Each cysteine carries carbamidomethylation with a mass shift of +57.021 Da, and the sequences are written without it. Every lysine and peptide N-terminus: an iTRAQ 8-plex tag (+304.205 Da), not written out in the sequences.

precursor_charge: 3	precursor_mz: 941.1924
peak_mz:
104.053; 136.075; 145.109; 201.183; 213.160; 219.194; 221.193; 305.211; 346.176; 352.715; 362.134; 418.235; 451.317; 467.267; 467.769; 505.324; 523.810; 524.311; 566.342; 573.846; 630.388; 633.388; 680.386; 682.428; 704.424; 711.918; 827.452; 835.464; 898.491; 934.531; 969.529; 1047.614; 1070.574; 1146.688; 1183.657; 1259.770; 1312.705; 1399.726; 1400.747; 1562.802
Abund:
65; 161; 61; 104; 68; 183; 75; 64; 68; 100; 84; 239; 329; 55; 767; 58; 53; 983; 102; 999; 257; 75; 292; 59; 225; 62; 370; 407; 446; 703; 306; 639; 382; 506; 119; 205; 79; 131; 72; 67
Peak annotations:
451.317: y1 +K
566.342: y2 +D
680.386: y3 +N
827.452: y4 +F
898.491: y5 +A
969.529: y6 +A
1070.574: y7 +T
1183.657: y8 +I
1312.705: y9 +E
1399.726: y10 +S
1562.802: y11 +Y
505.324: b2 +TV
633.388: b4 +GA
704.424: b5 +A
835.464: b6 +M
934.531: b7 +V
1047.614: b8 +L
1146.688: b9 +V
1259.770: b10 +L
213.160: int. VL
104.053: imm. M
136.075: imm. Y
305.211: whole tag
First choice: TVGAAMVLVLYSEITAAFNDK
Match probability: 0.99
Precursor error: -0.1 ppm
Cleavages seen: 18 of 20
Protein match: ADP/ATP translocase (PTTT1_LOCUS19544, A0A8J9X2W8)

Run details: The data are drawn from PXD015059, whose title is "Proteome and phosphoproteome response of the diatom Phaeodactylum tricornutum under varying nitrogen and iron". The biological source of the sample is Phaeodactylum tricornutum. Conditions of this sample: material: cells. The peptides come from proteins digested with trypsin. Acquisition was done on LTQ Orbitrap Velos.